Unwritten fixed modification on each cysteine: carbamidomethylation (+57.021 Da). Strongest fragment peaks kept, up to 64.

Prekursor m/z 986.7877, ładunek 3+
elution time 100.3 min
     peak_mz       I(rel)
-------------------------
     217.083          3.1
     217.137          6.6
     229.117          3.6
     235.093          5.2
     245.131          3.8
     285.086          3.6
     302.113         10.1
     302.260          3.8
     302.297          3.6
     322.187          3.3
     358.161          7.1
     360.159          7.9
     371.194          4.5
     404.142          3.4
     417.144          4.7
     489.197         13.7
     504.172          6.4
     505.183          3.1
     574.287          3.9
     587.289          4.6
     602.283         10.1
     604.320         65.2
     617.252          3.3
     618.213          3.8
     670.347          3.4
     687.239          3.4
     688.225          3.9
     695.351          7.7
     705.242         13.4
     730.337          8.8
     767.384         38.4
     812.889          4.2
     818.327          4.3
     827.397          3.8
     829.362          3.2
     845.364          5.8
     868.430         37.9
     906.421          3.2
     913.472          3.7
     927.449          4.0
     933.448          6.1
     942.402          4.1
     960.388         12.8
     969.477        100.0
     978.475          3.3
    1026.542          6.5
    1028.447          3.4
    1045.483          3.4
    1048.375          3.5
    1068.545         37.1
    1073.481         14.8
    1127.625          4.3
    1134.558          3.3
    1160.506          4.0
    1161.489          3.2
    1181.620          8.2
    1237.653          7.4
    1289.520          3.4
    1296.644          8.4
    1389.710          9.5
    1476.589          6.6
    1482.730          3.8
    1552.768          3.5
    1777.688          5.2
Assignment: MLDELQDDISNSDWDLVTTYPNAFR - very strong
Chemical formula: C129H192N32O46S
Theoretical neutral mass: 2957.3389 Da
Precursor error: +0.8 ppm
Organism: Ectocarpus siliculosus
Observed mass: 2957.341 Da
Order not fixed by the main ion series: M1-L2, N11-D13, P21-A23, F24-R25
Fragment annotation: {"y8": 969.477, "y5": 604.320, "y6": 767.384, "y7": 868.430, "y9": 1068.545, "b9": 1073.481, "b4": 489.197, "b8": 960.388, "int(DW)": 302.113, "b5": 602.283, "b6": 730.337, "y11": 1296.644, "y10": 1181.620, "b3": 360.159, "int(LDE)": 358.161, "b13": 1476.589, "a2": 217.137, "int(SDWD)": 504.172, "b7": 845.364, "b15": 1777.688, "y5-NH3": 587.289, "int(ELQ)": 371.194, "b8-H2O": 942.402, "b10": 1160.506, "a5": 574.287, "b2": 245.131, "y12": 1482.730, "int(LD)": 229.117, "a9": 1045.483, "int(SNSD)": 404.142, "y2": 322.187}

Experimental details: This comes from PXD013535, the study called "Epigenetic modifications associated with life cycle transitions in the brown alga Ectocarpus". This sample is of Ectocarpus siliculosus origin. Experimental condition: strain: Ec32; material: histones from isolated nuclei; extract: acid-extracted histones, SDS-PAGE gel band, protease digest. Proteins were proteolysed with trypsin. The instrument in this experiment was Q Exactive HF-X; ions were fragmented by HCD.